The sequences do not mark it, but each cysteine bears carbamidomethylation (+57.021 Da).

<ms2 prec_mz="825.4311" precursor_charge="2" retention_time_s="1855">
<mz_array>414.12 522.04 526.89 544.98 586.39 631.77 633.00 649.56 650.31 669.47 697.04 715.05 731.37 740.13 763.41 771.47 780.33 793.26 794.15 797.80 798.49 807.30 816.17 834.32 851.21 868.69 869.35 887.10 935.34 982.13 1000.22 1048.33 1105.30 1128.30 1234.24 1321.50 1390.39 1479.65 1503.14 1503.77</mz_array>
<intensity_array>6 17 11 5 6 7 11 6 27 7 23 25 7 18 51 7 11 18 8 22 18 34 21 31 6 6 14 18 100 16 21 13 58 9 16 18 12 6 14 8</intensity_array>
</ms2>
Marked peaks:
522.04  y(4)
650.31  y(5) +Q
763.41  y(6) +L
834.32  y(7) +A
935.34  y(8) +T
1048.33  y(9) +I
1105.30  y(10) +G
1234.24  y(11) +E
1321.50  y(12) +S
1479.65  y(14) +GT
740.13  y(14)++
544.98  b(6)
715.05  b(8) +GI
887.10  b(10) +TA
1000.22  b(11) +L
1128.30  b(12) +Q
1390.39  b(14) +M[Oxidation]D
633.00  y(5)-NH3
731.37  y(14)-H2O++
526.89  b(6)-H2O
697.04  b(8)-H2O
869.35  b(10)-H2O
982.13  b(11)-H2O
Call: VAGTSEGITALQM[Oxidation]DIK
Confidence in the match: near certain
Molecular formula: C69H120N18O26S | Monoisotopic mass: 1648.8342 Da | Matched intensity: 72% | Protein's organism: Trichococcus patagoniensis | Observed mass: 1648.848 Da

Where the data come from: Biological source: Trichococcus patagoniensis. Conditions of this sample: strain: DSM 18806T; material: cells; treatment: growth at 0 °C; extract: French press lysate, in-gel tryptic digest; fraction: gel slice b. Proteins were proteolysed with trypsin. The instrument was LTQ Orbitrap, and the fragmentation method was CID. Fragment tolerance: 0.5 m/z.